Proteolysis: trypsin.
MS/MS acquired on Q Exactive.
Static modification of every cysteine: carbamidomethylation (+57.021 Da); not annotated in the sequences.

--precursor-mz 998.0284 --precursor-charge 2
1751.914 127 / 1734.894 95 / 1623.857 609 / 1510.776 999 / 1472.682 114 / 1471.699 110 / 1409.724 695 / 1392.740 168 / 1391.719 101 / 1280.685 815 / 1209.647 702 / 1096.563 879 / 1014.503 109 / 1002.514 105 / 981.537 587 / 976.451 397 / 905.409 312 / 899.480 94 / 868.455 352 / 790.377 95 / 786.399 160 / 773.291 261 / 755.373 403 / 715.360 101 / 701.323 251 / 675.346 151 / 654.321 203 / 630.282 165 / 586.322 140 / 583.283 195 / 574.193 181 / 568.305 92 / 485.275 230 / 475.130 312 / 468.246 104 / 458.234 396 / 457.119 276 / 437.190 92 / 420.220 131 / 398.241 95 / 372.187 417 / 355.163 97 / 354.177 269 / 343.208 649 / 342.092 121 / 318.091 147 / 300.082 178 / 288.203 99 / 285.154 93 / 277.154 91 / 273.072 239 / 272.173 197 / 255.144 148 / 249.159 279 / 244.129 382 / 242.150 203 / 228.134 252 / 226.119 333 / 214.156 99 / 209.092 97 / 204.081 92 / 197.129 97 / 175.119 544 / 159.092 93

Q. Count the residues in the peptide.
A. It contains 18 residues.

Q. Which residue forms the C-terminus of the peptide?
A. Arginine [R].

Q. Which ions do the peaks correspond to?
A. 175.119 y1 | 214.156 internal-QL-CO | 226.119 b2-H2O | 242.150 internal-QL | 244.129 b2 | 354.177 b3-H2O | 355.163 b3-NH3 | 372.187 b3 | 420.220 y4 | 468.246 b4-NH3 | 485.275 b4 | 568.305 b5-H2O | 583.283 y5 | 586.322 b5 | 654.321 y6 | 715.360 b6 | 755.373 y7 | 786.399 b7 | 868.455 y8 | 899.480 b8 | 981.537 y9 | 1014.503 b9 | 1096.563 y10 | 1209.647 y11 | 1280.685 y12 | 1391.719 y13-H2O | 1409.724 y13 | 1510.776 y14 | 1623.857 y15 | 1734.894 y16-NH3 | 1751.914 y16

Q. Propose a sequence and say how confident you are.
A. DKQLTEAIDLLTAYTGSR, probability 99%

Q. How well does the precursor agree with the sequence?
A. Since the calculated m/z is 998.0233, the error works out to +5.1 ppm.

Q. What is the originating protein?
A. Signal recognition particle subunit SRP72 (DPMN_163156, A0A9D4IUX8), residues 349 to 366.

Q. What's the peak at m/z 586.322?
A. mz=586.322; ion=b5; description=the first 5 residues (DKQLT), charge 1+